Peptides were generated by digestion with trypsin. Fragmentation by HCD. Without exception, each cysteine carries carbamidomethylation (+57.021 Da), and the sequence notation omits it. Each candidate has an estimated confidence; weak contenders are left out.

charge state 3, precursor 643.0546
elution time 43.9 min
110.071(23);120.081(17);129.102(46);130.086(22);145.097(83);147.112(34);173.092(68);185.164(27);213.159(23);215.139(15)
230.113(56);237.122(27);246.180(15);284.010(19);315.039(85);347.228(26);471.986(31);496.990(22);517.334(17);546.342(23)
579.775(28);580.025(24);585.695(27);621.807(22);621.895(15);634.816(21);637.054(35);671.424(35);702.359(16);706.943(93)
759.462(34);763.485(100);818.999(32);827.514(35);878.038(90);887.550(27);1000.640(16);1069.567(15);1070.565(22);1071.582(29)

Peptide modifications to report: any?
No, none to report.

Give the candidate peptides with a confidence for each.
TATQLAVNKIKEIAVTVK (0.99)

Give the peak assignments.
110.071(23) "?";120.081(17) "?";129.102(46) "y1-H2O";130.086(22) "y1-NH3";145.097(83) "a2";147.112(34) "y1";173.092(68) "b2";185.164(27) "?";213.159(23) "?";215.139(15) "y4-NH3^2+"
230.113(56) "int(TQ)";237.122(27) "?";246.180(15) "y2";284.010(19) "?";315.039(85) "?";347.228(26) "y3";471.986(31) "?";496.990(22) "?";517.334(17) "y5";546.342(23) "?"
579.775(28) "?";580.025(24) "?";585.695(27) "y16^3+";621.807(22) "?";621.895(15) "y11^2+";634.816(21) "?";637.054(35) "parent-H2O^3+";671.424(35) "y12^2+";702.359(16) "?";706.943(93) "y13^2+"
759.462(34) "y7";763.485(100) "y14^2+";818.999(32) "y15-NH3^2+";827.514(35) "y15^2+";878.038(90) "y16^2+";887.550(27) "y8";1000.640(16) "y9";1069.567(15) "?";1070.565(22) "?";1071.582(29) "?"